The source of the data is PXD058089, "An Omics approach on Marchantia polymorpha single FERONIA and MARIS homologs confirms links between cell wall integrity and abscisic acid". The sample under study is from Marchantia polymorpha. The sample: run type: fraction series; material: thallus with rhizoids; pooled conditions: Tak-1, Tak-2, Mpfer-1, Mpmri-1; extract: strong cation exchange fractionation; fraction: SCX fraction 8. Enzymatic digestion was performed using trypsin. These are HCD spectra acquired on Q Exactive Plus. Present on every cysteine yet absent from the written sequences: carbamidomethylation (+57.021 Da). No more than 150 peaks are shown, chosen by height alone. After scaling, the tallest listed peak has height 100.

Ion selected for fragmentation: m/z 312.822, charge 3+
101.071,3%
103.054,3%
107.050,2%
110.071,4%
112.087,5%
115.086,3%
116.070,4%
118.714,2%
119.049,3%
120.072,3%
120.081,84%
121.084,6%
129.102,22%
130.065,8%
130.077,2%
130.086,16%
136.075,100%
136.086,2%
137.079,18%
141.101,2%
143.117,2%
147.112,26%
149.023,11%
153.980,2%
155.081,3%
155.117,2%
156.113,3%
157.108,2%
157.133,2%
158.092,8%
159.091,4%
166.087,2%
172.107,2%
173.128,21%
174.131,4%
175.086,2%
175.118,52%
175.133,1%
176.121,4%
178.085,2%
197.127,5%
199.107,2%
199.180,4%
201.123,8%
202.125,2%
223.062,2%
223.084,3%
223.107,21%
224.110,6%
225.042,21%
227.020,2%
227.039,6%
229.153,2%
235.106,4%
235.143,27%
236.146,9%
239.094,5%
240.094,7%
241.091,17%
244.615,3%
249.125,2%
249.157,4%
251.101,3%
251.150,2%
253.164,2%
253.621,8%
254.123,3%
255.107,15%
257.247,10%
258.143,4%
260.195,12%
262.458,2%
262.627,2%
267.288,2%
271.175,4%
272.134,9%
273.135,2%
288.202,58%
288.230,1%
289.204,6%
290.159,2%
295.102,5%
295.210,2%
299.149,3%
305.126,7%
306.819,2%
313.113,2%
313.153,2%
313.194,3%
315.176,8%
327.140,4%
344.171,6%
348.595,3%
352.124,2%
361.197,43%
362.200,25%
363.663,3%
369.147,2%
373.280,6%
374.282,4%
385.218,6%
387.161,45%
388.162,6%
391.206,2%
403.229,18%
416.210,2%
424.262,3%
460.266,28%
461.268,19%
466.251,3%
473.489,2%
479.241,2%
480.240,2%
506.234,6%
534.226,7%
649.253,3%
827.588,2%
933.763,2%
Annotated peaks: 175.118 = y1 +R | 288.202 = y2 +I | 403.229 = y3 +D | 272.134 = b2 +DR | 387.161 = b3 +D | 534.226 = b4 +F | 649.253 = b5 +D | 157.108 = y1-H2O | 158.092 = y1-NH3 | 271.175 = y2-NH3 | 385.218 = y3-H2O | 255.107 = b2-NH3 | 369.147 = b3-H2O | 506.234 = a4 | 306.819 = parent-H2O 3+ | 112.087 = imm(R-NH3) | 120.081 = imm(F) | 121.084 = imm(F) isotope | 176.121 = y1 isotope | 273.135 = b2 isotope | 289.204 = y2 isotope | 388.162 = b3 isotope
ID: DRDFDIR
P(correct): 98%
Close rivals: none
Chemical formula: C39H61N13O14 | Matched intensity: 33% | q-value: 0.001 | Protein: RRM domain-containing protein (Mp_7g14510, A0AAF6BZK4) | Location: 99-105 | Measured neutral mass: 935.444 Da | Residues whose order the peaks leave open: D1-R2